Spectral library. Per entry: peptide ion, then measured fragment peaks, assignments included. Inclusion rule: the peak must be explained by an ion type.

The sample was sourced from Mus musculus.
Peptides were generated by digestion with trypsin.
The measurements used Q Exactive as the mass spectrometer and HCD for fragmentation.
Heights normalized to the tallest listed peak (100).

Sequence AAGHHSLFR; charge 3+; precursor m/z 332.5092
86.0965  58 immonium L/I
110.0710  100 immonium H
115.0862  53 a2+
143.0808  15 b2+
175.1181  72 y1+
266.1239  16 int(AGH)
330.1837  16 y5++
398.7126  15 y6++
427.2242  13 y7++
522.3014  44 y4+
659.3600  51 y5+
Confidence: very high, 99%

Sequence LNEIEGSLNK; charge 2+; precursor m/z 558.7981
84.0446  18 immonium E-H2O
84.0809  23 immonium K-NH3
86.0966  100 immonium L/I
102.0549  11 immonium E
129.1018  34 y1-H2O+
130.0859  11 y1-NH3+
147.1121  18 y1+
211.1068  12 b2-NH3+
228.1334  22 b2+
244.0920  11 int(NE)
261.1550  15 y2+
340.1482  8 b3-NH3+
357.1755  14 b3+
374.2382  6 y3+
518.2917  13 y5+
629.3239  6 y6-H2O+
647.3336  19 y6+
760.4170  12 y7+
889.4603  9 y8+
Confidence: very high, 99%

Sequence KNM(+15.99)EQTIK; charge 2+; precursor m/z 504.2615
74.0603  6 immonium T
84.0446  5 immonium E-H2O
84.0809  100 immonium K-NH3
86.0966  34 immonium L/I
101.1073  7 a1+
129.1018  60 y1-H2O+
130.0858  24 y1-NH3+
147.1122  32 y1+
226.1175  5 b2-NH3+
260.1952  7 y2+
361.2426  5 y3+
365.6619  3 b6-H2O++
374.6678  3 b6++
391.1255  3 int(NM(+15.99)E)
472.2631  14 parent-CH4SO++
489.3011  4 y4+
495.7499  6 parent-NH3++
519.2232  3 b4+
618.3419  4 y5+
647.2791  4 b5+
684.3295  4 b6-CH4SO+
701.3784  5 y6-CH4SO+
730.3190  4 b6-H2O+
731.3006  3 b6-NH3+
748.3282  7 b6+
765.3768  3 y6+
815.4221  18 y7-CH4SO+
861.4045  3 b7+
879.4217  9 y7+
Confidence: very high, 99%